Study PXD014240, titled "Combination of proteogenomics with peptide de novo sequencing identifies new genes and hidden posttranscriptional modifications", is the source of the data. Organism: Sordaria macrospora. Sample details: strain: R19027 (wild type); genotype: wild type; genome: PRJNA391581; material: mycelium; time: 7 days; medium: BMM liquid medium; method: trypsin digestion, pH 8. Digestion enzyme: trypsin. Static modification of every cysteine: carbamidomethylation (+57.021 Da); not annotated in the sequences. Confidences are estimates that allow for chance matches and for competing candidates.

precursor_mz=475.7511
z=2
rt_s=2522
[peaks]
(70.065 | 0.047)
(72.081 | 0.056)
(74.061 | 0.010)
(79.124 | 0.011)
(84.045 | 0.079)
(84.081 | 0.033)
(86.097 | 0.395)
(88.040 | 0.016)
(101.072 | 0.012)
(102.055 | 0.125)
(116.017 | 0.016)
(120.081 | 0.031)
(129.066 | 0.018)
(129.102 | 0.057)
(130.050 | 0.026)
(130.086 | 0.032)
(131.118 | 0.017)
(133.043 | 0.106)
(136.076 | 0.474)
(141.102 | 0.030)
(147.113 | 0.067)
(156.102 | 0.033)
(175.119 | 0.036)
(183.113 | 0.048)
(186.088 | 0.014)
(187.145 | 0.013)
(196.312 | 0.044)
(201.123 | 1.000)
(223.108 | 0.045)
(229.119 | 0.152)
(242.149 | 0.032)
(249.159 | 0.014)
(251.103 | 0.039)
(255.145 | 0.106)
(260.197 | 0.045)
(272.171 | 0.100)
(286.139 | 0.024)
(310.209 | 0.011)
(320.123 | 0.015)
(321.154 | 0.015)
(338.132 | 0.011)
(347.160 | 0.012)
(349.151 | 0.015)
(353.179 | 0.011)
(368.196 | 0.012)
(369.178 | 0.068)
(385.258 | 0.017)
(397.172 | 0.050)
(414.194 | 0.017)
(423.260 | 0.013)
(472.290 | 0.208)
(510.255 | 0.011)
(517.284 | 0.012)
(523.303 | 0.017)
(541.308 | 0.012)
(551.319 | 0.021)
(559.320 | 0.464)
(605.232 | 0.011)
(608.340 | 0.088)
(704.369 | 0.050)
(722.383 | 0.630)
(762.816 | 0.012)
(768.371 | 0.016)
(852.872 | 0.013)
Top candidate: DIYSSIPR [firm, 99%]
Share of listed intensity explained: 73%
Cleavages seen: 6 of 7
Protein match: 5'-nucleotidase (SMACR_07294, A0A8S8ZNS7)
Taxon: Sordaria macrospora
Precursor neutral mass: 949.488 Da
Residues the ladder does not order: D1-I2
Matched peaks:
mz,ion
175.119,y1
272.171,y2
385.258,y3
472.290,y4
559.320,y5
722.383,y6
229.119,b2
255.145,y2-NH3
541.308,y5-H2O
704.369,y6-H2O
353.179,y6-NH3 2+
88.040,a1
201.123,a2
223.108,internal YS-CO
251.103,internal YS
320.123,internal YSS-H2O
338.132,internal YSS
70.065,immonium P
86.097,immonium L/I
136.076,immonium Y